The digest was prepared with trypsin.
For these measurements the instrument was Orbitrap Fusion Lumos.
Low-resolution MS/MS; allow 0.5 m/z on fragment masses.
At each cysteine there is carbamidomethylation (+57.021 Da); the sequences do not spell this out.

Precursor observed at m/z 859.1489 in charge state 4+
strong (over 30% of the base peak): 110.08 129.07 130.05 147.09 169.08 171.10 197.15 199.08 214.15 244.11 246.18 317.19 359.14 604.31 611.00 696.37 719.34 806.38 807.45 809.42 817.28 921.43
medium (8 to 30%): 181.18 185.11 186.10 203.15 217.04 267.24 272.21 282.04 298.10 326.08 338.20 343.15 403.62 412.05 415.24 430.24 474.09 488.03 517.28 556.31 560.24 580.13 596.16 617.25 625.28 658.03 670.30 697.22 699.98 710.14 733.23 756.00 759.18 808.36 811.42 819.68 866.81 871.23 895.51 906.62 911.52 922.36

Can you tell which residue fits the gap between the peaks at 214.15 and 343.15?
The match is glutamate (E): gap 129.00, residue mass 129.04.

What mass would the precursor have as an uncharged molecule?
3432.566 Da, i.e. (m/z − 1.00728) × 4.

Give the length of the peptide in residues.
30 residues in total.

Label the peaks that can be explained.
[(110.08, "immonium H"), (129.07, "y1-H2O"), (147.09, "y1"), (186.10, "a2"), (214.15, "b2"), (246.18, "y2"), (317.19, "y3"), (326.08, "b3-NH3"), (343.15, "b3"), (430.24, "y4"), (517.28, "y5"), (604.31, "y6"), (611.00, "y12(2+)"), (696.37, "b6"), (719.34, "y7"), (806.38, "y8"), (807.45, "y8+i"), (809.42, "b7"), (866.81, "y16(2+)"), (921.43, "y9"), (922.36, "y9+i")]

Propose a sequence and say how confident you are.
VNEESHLTEKEYIEHCNTPTTDSDSSIAVK (0.99)